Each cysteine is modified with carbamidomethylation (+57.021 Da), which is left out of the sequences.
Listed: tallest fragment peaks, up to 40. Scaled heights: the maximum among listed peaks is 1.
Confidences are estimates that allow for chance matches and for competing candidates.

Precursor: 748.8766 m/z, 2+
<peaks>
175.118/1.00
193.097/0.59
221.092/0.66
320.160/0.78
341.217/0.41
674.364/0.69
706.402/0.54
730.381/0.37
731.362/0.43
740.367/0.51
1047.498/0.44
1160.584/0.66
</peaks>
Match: GYVLNEDDFIRR
Reliability: 0.90
Alternatives: none
Mods: none
Chemical formula: C66H101N19O21
Cleavages seen: 4 of 11
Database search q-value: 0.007
Source protein: Oxygen-independent coproporphyrinogen III oxidase (hemN, O67886)
Location: 360-371
Neutral mass: 1495.739 Da
Stretches of unproven order: G1-Y2, L4-D7, D8-R11
Annotated peaks: y1 at 175.12 | b3 at 320.16 | b2 at 221.09 | y9-NH3 at 1160.58 | a2 at 193.10 | y5 at 706.40 | precursor-NH3++ at 740.37 | y8-NH3 at 1047.50

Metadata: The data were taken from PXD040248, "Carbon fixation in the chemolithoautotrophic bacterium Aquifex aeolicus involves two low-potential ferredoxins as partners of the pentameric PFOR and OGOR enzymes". Sample organism: Aquifex aeolicus. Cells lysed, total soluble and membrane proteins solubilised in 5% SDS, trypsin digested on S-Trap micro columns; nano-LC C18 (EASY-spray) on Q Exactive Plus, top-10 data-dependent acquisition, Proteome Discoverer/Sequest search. The sample: strain: VF5; material: cells; medium: SME mineral medium with H2/CO2 and thiosulfate; time: late exponential phase; extract: soluble fraction. Cleaved with trypsin. MS/MS fragmentation: HCD.